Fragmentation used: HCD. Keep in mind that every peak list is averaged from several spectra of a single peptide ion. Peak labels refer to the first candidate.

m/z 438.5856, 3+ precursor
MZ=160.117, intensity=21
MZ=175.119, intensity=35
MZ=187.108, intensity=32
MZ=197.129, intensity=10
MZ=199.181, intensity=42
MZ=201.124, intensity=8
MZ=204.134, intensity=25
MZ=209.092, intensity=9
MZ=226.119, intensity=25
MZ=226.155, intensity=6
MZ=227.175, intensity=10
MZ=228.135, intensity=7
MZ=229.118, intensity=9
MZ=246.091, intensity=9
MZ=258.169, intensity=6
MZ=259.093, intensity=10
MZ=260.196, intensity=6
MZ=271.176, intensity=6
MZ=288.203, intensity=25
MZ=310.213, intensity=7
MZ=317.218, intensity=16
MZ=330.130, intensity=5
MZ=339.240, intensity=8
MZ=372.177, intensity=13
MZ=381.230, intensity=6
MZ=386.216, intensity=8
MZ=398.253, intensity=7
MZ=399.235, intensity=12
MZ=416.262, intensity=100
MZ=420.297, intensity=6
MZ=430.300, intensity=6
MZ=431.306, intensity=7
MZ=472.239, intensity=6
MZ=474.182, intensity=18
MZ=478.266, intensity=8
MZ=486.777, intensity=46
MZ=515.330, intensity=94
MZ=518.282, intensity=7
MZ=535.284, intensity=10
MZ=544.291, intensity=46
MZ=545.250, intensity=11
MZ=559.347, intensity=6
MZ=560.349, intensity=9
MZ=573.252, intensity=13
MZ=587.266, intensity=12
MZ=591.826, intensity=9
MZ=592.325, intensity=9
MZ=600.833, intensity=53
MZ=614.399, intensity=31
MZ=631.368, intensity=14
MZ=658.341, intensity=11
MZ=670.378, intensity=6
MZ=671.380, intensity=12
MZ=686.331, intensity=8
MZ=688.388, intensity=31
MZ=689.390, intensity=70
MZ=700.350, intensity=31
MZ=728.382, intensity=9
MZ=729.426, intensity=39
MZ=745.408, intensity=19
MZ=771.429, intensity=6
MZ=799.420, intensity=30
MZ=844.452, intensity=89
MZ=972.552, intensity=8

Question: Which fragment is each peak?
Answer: 175.119 [y1], 288.203 [y2], 416.262 [y3], 515.330 [y4], 258.169 [y4(2+)], 614.399 [y5], 729.426 [y6], 844.452 [y7], 972.552 [y8], 486.777 [y8(2+)], 544.291 [y9(2+)], 600.833 [y10(2+)], 227.175 [b2], 700.350 [b6], 799.420 [b7], 271.176 [y2-NH3], 398.253 [y3-H2O], 399.235 [y3-NH3], 478.266 [y8-NH3(2+)], 535.284 [y9-H2O(2+)], 591.826 [y10-H2O(2+)], 592.325 [y10-NH3(2+)], 199.181 [a2], 771.429 [a7], 201.124 [LD-CO internal], 228.135 [VQ internal], 229.118 [LD internal], 330.130 [DDV internal], 472.239 [LDKD internal], 474.182 [DKDD internal]

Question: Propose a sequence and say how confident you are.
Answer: {"ILDKDDVVQLR": "near certain, 99%"}